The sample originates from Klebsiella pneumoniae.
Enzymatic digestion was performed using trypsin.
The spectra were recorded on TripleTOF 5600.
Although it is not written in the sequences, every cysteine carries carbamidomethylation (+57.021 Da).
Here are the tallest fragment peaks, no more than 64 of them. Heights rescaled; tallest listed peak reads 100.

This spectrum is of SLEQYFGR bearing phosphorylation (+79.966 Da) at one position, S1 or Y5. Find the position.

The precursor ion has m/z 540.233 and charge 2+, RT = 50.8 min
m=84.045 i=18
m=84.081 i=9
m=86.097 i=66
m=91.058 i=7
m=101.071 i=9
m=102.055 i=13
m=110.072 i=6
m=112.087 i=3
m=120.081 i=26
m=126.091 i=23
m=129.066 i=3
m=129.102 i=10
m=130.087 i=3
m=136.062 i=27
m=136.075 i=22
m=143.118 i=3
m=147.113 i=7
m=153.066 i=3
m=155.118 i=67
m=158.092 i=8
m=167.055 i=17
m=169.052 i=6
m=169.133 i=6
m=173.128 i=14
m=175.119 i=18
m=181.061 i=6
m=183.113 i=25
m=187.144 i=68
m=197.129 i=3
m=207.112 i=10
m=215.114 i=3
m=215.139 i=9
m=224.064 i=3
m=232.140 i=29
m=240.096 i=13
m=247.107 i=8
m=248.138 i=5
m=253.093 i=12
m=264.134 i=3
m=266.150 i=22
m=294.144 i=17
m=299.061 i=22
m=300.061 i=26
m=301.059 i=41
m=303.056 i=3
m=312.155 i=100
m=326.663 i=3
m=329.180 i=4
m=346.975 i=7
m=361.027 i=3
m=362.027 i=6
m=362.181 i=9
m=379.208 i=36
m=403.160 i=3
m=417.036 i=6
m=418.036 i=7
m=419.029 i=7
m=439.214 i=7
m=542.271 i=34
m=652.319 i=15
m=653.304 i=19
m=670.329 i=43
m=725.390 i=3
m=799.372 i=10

It is S1, and not Y5, that fits y4 at 542.271, y5 at 670.329 and y6 at 799.372. The modification sits at S1, so the peptide is S[Phospho]LEQYFGR.

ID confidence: 0.99
Fragment matches:
  175.119 y1
  232.140 y2
  379.208 y3
  542.271 y4
  670.329 y5
  799.372 y6
  158.092 y1-NH3
  215.114 y2-NH3
  362.181 y3-NH3
  653.304 y5-NH3
  183.113 b2-H3PO4
  312.155 b3-H3PO4
  253.093 a2
  84.045 imm E-H2O
  86.097 imm L/I
  101.071 imm Q
  102.055 imm E
  112.087 imm R-NH3
  120.081 imm F
  136.075 imm Y